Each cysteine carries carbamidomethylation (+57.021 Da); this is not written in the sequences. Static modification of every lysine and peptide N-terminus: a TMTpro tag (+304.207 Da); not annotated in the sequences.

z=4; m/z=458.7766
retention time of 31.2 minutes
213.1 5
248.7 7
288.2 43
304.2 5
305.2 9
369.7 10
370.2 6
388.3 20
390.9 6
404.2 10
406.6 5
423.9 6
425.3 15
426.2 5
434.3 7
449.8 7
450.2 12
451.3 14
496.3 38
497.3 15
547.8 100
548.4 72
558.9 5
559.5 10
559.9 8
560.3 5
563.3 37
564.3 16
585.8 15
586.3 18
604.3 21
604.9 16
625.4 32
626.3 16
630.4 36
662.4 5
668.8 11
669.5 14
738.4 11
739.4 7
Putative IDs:
#1 EEVKLEAHIR, 99%
Modifications: only the fixed ones
Calculated mass: 1831.0813 Da
Precursor error: -2.2 ppm
Matched intensity: 62%
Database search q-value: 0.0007
Neutral mass: 1831.077 Da
Residues whose order the peaks leave open: I9-R10
Labelled peaks:
m/z 213.1: y(3)++
m/z 248.7: y(4)++
m/z 288.2: y(2)
m/z 304.2: y(5)-H2O++
m/z 369.7: y(6)++
m/z 390.9: y(7)+++
m/z 425.3: y(3)
m/z 426.2: y(3) isotope
m/z 434.3: b(1)
m/z 496.3: y(4)
m/z 497.3: y(4) isotope
m/z 547.8: b(4)++
m/z 563.3: b(2)
m/z 564.3: b(2) isotope
m/z 586.3: y(7)++
m/z 604.3: b(5)++
m/z 625.4: y(5)
m/z 626.3: y(5) isotope
m/z 662.4: b(3)
m/z 668.8: b(6)++
m/z 738.4: y(6)
m/z 739.4: y(6) isotope

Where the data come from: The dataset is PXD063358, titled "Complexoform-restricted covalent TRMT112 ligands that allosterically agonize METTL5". Sample source (organism): Homo sapiens. Conditions of this sample: strain: Ramos; material: cells; extract: streptavidin enrichment of probe-labelled proteins (protein-directed ABPP); method: TMT multiplex, MS3, Orbitrap; multiplexed conditions: DMSO or competitors FWG-1A, FWG-1B, FWG-2A, FWG-2B (50 µM, 3 h) followed by alkyne probes FWG-3A, FWG-3B, FWG-4A, FWG-4B (10 µM, 1 h); fraction: 06. The protein sample was treated with trypsin for digestion. Dissociation method: CID. The fragment scans are low resolution (about ±0.5 m/z).